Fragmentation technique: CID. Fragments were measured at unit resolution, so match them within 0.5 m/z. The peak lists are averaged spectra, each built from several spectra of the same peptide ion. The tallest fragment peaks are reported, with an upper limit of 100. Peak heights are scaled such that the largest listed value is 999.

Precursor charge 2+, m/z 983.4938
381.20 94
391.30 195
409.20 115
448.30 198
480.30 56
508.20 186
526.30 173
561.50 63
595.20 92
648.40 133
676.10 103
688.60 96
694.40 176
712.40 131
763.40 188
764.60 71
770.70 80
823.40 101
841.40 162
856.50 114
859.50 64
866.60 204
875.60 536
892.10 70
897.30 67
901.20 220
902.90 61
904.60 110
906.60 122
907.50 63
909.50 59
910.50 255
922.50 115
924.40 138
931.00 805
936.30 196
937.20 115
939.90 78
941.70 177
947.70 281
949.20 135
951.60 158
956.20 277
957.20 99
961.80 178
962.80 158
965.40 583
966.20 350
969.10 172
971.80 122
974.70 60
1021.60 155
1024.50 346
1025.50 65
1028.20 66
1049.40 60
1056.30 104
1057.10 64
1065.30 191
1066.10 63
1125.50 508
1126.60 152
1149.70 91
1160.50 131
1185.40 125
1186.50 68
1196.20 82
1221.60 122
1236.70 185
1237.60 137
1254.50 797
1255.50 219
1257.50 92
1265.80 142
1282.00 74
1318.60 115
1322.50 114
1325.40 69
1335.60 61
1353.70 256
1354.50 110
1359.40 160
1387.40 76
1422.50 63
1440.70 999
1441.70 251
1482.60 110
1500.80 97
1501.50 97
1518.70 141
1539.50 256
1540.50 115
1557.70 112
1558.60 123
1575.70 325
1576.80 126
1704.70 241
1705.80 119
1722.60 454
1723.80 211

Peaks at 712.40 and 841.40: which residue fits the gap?
The separation is 129.00, consistent with glutamate (E) at residue mass 129.04.

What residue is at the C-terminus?
Lysine, symbol K.

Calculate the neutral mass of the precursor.
M = (m/z − 1.00728) × 2 = 1964.973 Da.

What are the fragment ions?
y3 = 391.30, y4 = 448.30, y5 = 561.50, y6 = 648.40, y7 = 763.40, y8 = 910.50, y9 = 1024.50, y10 = 1125.50, y11 = 1254.50, y12 = 1353.70, y13 = 1440.70, y16^2 = 875.60, b5 = 526.30, b7 = 712.40, b8 = 841.40, b12 = 1318.60, b14 = 1518.70, b15 = 1575.70, y12-18 = 1335.60, b4-18 = 409.20, b5-18 = 508.20, b6-18 = 595.20, b7-18 = 694.40, b8-18 = 823.40, b9-18 = 924.40, b14-18 = 1500.80, b15-18 = 1557.70, precursor-18^2 = 974.70, y7 isotope = 764.60, y9 isotope = 1025.50, y10 isotope = 1126.60, y11 isotope = 1255.50, y12 isotope = 1354.50, y13 isotope = 1441.70, b15 isotope = 1576.80

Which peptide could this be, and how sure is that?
{"ESPIVSVETNFDSLGFPK": "firm, 99%"}

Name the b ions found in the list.
b5, b7, b8, b12, b14 and b15.

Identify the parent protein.
Phenylalanine--tRNA ligase, mitochondrial (mfs1, O74952), residues 74 to 91.

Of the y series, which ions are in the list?
y3, y4, y5, y6, y7, y8, y9, y10, y11, y12, y13 and y16.